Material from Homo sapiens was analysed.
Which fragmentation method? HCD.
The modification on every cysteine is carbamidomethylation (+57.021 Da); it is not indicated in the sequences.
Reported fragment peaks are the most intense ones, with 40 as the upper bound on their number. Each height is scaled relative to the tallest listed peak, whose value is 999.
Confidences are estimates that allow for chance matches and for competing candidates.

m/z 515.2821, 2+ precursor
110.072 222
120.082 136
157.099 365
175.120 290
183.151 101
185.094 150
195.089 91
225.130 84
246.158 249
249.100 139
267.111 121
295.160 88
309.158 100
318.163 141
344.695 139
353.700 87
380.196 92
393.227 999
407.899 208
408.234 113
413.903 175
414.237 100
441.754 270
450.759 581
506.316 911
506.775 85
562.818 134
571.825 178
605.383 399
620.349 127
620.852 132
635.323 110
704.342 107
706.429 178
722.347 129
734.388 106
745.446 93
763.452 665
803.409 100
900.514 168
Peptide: EHGTVLFAR, 99%
PTMs: none
Molecular formula: C46H72N14O13
Precursor error: +9.0 ppm
Source protein: Neuroglobin (NGB, Q9NPG2)
Residues: 22-30
Species: Homo sapiens
Residues the ladder does not order: none
Peak assignments:
110.072 222 imm(H)
120.082 136 imm(F)
157.099 365 ?
175.120 290 y1
183.151 101 ?
185.094 150 ?
195.089 91 int(HG)
225.130 84 ?
246.158 249 y2
249.100 139 b2-H2O
267.111 121 b2
295.160 88 ?
309.158 100 ?
318.163 141 ?
344.695 139 ?
353.700 87 ?
380.196 92 ?
393.227 999 y3
407.899 208 ?
408.234 113 ?
413.903 175 ?
414.237 100 ?
441.754 270 y8-H2O++
450.759 581 y8++
506.316 911 y4
506.775 85 ?
562.818 134 ?
571.825 178 ?
605.383 399 y5
620.349 127 ?
620.852 132 ?
635.323 110 ?
704.342 107 ?
706.429 178 y6
722.347 129 ?
734.388 106 ?
745.446 93 y7-H2O
763.452 665 y7
803.409 100 ?
900.514 168 y8